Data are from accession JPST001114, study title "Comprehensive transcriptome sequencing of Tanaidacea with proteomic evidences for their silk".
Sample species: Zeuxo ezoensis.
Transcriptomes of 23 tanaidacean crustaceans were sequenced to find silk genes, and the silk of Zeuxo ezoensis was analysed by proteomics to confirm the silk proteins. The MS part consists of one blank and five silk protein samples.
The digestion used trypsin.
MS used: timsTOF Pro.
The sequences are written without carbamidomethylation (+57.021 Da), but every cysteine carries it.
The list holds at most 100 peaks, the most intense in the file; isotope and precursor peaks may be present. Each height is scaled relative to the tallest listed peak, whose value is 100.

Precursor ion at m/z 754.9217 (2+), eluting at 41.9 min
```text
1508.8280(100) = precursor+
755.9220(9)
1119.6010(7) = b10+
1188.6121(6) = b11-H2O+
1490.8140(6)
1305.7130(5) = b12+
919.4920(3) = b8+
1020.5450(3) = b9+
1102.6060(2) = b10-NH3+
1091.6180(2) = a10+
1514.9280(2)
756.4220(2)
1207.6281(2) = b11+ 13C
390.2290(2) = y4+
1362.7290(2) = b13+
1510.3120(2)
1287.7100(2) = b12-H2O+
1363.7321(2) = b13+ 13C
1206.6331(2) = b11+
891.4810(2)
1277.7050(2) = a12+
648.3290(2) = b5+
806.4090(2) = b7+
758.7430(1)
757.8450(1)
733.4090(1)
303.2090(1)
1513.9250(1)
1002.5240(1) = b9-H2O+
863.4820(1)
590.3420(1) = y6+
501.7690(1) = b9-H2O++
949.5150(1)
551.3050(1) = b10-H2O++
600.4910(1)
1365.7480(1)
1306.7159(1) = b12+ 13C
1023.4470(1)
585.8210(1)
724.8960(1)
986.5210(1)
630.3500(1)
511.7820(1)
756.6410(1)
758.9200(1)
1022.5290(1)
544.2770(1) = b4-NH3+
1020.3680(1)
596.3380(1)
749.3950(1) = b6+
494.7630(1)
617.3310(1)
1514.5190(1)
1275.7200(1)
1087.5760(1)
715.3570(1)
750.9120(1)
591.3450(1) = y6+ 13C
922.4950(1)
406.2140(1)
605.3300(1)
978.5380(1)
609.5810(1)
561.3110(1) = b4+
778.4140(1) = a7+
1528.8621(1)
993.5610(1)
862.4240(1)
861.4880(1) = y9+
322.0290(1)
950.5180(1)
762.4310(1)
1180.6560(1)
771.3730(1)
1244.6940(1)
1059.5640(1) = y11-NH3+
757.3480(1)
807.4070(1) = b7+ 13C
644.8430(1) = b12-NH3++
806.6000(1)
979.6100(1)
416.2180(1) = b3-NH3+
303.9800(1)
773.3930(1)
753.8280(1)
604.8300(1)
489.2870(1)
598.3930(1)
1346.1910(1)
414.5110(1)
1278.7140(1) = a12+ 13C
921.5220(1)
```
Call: YRIQSTGITVSVGK (confidence 99%)
Formula: C66H113N19O21 | Precursor error: -4.6 ppm | Intensity explained: 74% | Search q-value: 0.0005 | Precursor neutral mass: 1507.829 Da | Order not shown by the fragments: Y1-Q4